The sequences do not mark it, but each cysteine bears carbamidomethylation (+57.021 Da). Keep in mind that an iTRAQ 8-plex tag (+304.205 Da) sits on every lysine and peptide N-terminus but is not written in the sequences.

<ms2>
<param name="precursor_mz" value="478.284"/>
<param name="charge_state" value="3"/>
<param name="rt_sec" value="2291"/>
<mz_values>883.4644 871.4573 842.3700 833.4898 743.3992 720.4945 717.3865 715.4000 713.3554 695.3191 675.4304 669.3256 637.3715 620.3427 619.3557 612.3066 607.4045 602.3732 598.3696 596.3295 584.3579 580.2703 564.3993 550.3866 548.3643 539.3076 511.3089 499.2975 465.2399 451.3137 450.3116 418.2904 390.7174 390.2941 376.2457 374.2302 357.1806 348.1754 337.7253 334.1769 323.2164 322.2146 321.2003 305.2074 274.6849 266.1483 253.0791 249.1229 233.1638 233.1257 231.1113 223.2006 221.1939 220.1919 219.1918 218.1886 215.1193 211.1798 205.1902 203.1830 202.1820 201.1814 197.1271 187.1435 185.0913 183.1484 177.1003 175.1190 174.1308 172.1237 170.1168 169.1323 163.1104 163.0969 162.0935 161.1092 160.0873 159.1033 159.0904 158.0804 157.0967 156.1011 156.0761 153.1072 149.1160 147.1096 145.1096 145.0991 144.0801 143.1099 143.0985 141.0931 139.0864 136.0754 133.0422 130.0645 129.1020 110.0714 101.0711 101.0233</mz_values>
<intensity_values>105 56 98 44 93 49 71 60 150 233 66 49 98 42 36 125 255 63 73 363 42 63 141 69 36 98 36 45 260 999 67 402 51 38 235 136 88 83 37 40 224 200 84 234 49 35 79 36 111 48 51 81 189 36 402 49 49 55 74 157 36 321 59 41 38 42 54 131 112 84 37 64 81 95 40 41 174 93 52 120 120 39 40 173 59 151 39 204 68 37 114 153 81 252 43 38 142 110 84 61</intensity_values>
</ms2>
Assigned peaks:
ion	m/z
y1	451.3137
y2	550.3866
y3	607.4045
y4	720.4945
b1	465.2399
b2	612.3066
b3	713.3554
b5	883.4644
C(cam) immonium	133.0422
Candidate peptides:
1) CFTLGVK: 99%
Chemical formula: C51[13C]14H109N15[15N]2O16S; Matched intensity: 19%; Cleavages seen: 6 of 6; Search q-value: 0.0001; Measured neutral mass: 1431.830 Da; Order not shown by the fragments: none

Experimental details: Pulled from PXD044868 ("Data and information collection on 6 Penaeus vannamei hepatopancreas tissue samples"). Taxon: Penaeus vannamei. Sample details: material: hepatopancreas; treatment: white spot syndrome virus infection; time: 12 h post infection. The enzyme used for digestion was trypsin. Instrument = Q Exactive HF.